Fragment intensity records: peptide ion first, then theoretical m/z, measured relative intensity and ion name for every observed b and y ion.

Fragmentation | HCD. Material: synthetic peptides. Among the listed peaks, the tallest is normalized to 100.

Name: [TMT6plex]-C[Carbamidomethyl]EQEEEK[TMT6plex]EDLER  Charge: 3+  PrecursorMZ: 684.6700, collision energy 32
175.119 -> I=32 (y1)
390.201 -> I=5 (b1)
417.246 -> I=51 (y3)
509.790 -> I=11 (y6++)
519.243 -> I=8 (b2)
532.273 -> I=8 (y4)
574.311 -> I=11 (y7++)
638.833 -> I=14 (y8++)
647.302 -> I=5 (b3)
661.315 -> I=3 (y5)
696.347 -> I=8 (b7++)
760.869 -> I=16 (b8++)
767.383 -> I=11 (y10++)
776.345 -> I=11 (b4)
818.382 -> I=100 (b9++)
831.905 -> I=8 (y11++)
874.924 -> I=14 (b10++)
905.387 -> I=8 (b5)
939.446 -> I=49 (b11++)
1034.430 -> I=5 (b6)

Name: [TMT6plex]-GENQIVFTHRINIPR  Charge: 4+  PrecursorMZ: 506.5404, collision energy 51
175.119 -> I=47 (y1)
272.172 -> I=36 (y2)
287.192 -> I=74 (b1)
384.746 -> I=4 (y6++)
385.256 -> I=7 (y3)
416.234 -> I=100 (b2)
453.275 -> I=12 (y7++)
499.299 -> I=16 (y4)
503.799 -> I=9 (y8++)
530.277 -> I=76 (b3)
577.333 -> I=17 (y9++)
612.383 -> I=28 (y5)
626.867 -> I=12 (y10++)
658.336 -> I=50 (b4)
706.386 -> I=1 (b10++)
771.420 -> I=4 (b5)

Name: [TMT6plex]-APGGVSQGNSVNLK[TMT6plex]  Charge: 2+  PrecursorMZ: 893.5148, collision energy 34
301.207 -> I=100 (b1)
376.276 -> I=39 (y1)
398.260 -> I=3 (b2)
455.282 -> I=6 (b3)
489.360 -> I=17 (y2)
512.303 -> I=9 (b4)
588.333 -> I=1 (y9++)
603.403 -> I=32 (y3)
611.371 -> I=16 (b5)
698.403 -> I=8 (b6)
702.471 -> I=9 (y4)
743.415 -> I=74 (y13++)
789.503 -> I=13 (y5)
826.462 -> I=9 (b7)
883.484 -> I=4 (b8)
903.546 -> I=6 (y6)
960.568 -> I=20 (y7)
1084.558 -> I=5 (b10)
1088.626 -> I=7 (y8)
1175.658 -> I=21 (y9)
1183.627 -> I=9 (b11)
1274.727 -> I=2 (y10)
1297.670 -> I=10 (b12)
1331.748 -> I=6 (y11)
1388.770 -> I=5 (y12)
1410.754 -> I=7 (b13)
1485.822 -> I=44 (y13)

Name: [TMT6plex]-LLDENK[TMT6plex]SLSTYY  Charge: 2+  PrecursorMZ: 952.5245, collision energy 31
182.081 -> I=2 (y1)
343.254 -> I=46 (b1)
345.145 -> I=6 (y2)
456.338 -> I=25 (b2)
571.365 -> I=89 (b3)
586.358 -> I=25 (b6++)
629.874 -> I=45 (b7++)
686.416 -> I=68 (b8++)
700.408 -> I=19 (b4)
729.932 -> I=90 (b9++)
780.456 -> I=100 (b10++)
814.451 -> I=11 (b5)
861.988 -> I=83 (b11++)
1090.598 -> I=11 (y7)
1171.709 -> I=6 (b6)
1204.641 -> I=14 (y8)
1258.741 -> I=6 (b7)
1333.684 -> I=36 (y9)
1371.825 -> I=5 (b8)
1448.711 -> I=18 (y10)
1458.857 -> I=3 (b9)
1561.795 -> I=22 (y11)

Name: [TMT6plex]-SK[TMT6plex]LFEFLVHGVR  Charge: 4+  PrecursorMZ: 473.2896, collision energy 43
175.119 -> I=18 (y1)
234.638 -> I=27 (y4++)
274.187 -> I=2 (y2)
284.172 -> I=2 (y5++)
317.202 -> I=1 (b1)
331.209 -> I=34 (y3)
337.734 -> I=10 (b2++)
394.276 -> I=27 (b3++)
467.810 -> I=33 (b4++)
468.268 -> I=30 (y4)
532.331 -> I=100 (b5++)
567.336 -> I=14 (y5)
605.865 -> I=28 (b6++)
662.407 -> I=4 (b7++)
680.420 -> I=3 (y6)
827.489 -> I=1 (y7)
1063.655 -> I=2 (b5)

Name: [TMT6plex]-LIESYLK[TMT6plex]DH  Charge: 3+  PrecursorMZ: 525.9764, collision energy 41
156.077 -> I=100 (y1)
271.104 -> I=12 (y2)
343.254 -> I=26 (b1)
456.338 -> I=15 (b2)
585.381 -> I=36 (b3)
628.362 -> I=13 (y3)
672.413 -> I=33 (b4)
710.926 -> I=6 (b8++)
741.446 -> I=5 (y4)
835.476 -> I=10 (b5)
948.560 -> I=6 (b6)

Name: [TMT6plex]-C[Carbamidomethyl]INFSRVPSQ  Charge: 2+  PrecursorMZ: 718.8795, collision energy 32
331.161 -> I=100 (y3)
390.201 -> I=50 (b1)
503.285 -> I=25 (b2)
504.268 -> I=100 (b6++)
553.803 -> I=50 (b7++)
617.328 -> I=25 (b3)
645.845 -> I=50 (b9++)
673.363 -> I=25 (y6)
934.474 -> I=25 (y8)
1047.558 -> I=25 (y9)

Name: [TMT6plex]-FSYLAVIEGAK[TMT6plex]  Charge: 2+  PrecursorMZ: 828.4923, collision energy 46
376.276 -> I=36 (y1)
377.239 -> I=68 (b1)
447.313 -> I=11 (y2)
464.271 -> I=100 (b2)
504.334 -> I=34 (y3)
627.334 -> I=80 (b3)
633.377 -> I=17 (y4)
740.418 -> I=63 (b4)
746.461 -> I=11 (y5)
811.455 -> I=51 (b5)
845.529 -> I=4 (y6)
910.524 -> I=11 (b6)
916.567 -> I=3 (y7)
1023.608 -> I=2 (b7)

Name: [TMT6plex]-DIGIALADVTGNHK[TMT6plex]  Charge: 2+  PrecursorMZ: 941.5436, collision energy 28
345.197 -> I=58 (b1)
376.276 -> I=61 (y1)
458.281 -> I=48 (b2)
513.335 -> I=29 (y2)
515.303 -> I=29 (b3)
627.378 -> I=13 (y3)
627.854 -> I=5 (y10++)
628.387 -> I=79 (b4)
684.399 -> I=27 (y4)
699.424 -> I=56 (b5)
753.909 -> I=6 (b13++)
769.449 -> I=29 (y13++)
785.447 -> I=39 (y5)
812.508 -> I=60 (b6)
883.545 -> I=42 (b7)
884.515 -> I=100 (y6)
998.572 -> I=96 (b8)
999.542 -> I=61 (y7)
1070.579 -> I=56 (y8)
1097.640 -> I=28 (b9)
1183.663 -> I=29 (y9)
1198.688 -> I=11 (b10)
1254.700 -> I=55 (y10)
1255.710 -> I=19 (b11)
1369.752 -> I=14 (b12)
1506.811 -> I=14 (b13)
1537.890 -> I=19 (y13)

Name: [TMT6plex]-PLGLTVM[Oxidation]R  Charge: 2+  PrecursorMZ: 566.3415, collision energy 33
175.119 -> I=100 (y1)
322.154 -> I=4 (y2)
327.223 -> I=4 (b1)
440.307 -> I=35 (b2)
497.328 -> I=27 (b3)
522.270 -> I=3 (y4)
610.413 -> I=44 (b4)
692.376 -> I=15 (y6)
711.460 -> I=69 (b5)
805.460 -> I=4 (y7)
810.529 -> I=48 (b6)
957.564 -> I=10 (b7)

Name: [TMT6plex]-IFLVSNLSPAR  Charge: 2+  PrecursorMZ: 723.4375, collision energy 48
175.119 -> I=85 (y1)
246.156 -> I=4 (y2)
343.209 -> I=34 (y3)
343.254 -> I=100 (b1)
430.241 -> I=16 (y4)
490.323 -> I=81 (b2)
543.325 -> I=8 (y5)
603.407 -> I=60 (b3)
657.368 -> I=6 (y6)
702.475 -> I=26 (b4)
744.400 -> I=9 (y7)
789.507 -> I=15 (b5)
843.468 -> I=8 (y8)
903.550 -> I=10 (b6)
956.552 -> I=6 (y9)
1016.634 -> I=1 (b7)
1103.621 -> I=12 (y10)

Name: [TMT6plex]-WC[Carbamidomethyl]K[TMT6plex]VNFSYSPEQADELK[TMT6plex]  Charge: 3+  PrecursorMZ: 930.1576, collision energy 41
376.276 -> I=100 (y1)
416.250 -> I=25 (b1)
467.273 -> I=26 (b3++)
489.360 -> I=57 (y2)
516.807 -> I=19 (b4++)
573.828 -> I=77 (b5++)
576.280 -> I=16 (b2)
618.402 -> I=56 (y3)
647.363 -> I=35 (b6++)
690.879 -> I=55 (b7++)
733.429 -> I=34 (y4)
772.410 -> I=11 (b8++)
804.466 -> I=29 (y5)
815.926 -> I=13 (b9++)
928.974 -> I=3 (b11++)
932.525 -> I=14 (y6)
933.538 -> I=16 (b3)
1032.606 -> I=8 (b4)
1061.568 -> I=6 (y7)
1146.649 -> I=11 (b5)
1158.620 -> I=16 (y8)
1245.652 -> I=6 (y9)
1293.718 -> I=4 (b6)

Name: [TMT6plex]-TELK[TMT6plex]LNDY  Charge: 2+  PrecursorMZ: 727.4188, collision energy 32
331.218 -> I=8 (b1)
460.260 -> I=18 (b2)
465.805 -> I=14 (b4++)
522.347 -> I=11 (b5++)
573.345 -> I=11 (b3)
579.368 -> I=19 (b6++)
636.882 -> I=100 (b7++)
881.493 -> I=11 (y5)
930.602 -> I=2 (b4)
994.577 -> I=12 (y6)
1123.620 -> I=9 (y7)

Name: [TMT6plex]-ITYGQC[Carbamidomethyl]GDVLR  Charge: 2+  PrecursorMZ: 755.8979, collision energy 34
175.119 -> I=98 (y1)
288.203 -> I=9 (y2)
343.254 -> I=84 (b1)
387.271 -> I=100 (y3)
444.302 -> I=39 (b2)
502.298 -> I=8 (y4)
559.320 -> I=6 (y5)
607.365 -> I=22 (b3)
664.387 -> I=8 (b4)
792.445 -> I=30 (b5)
904.431 -> I=22 (y8)
1067.494 -> I=20 (y9)
1124.524 -> I=67 (b8)
1168.542 -> I=63 (y10)
1223.593 -> I=16 (b9)
1336.677 -> I=19 (b10)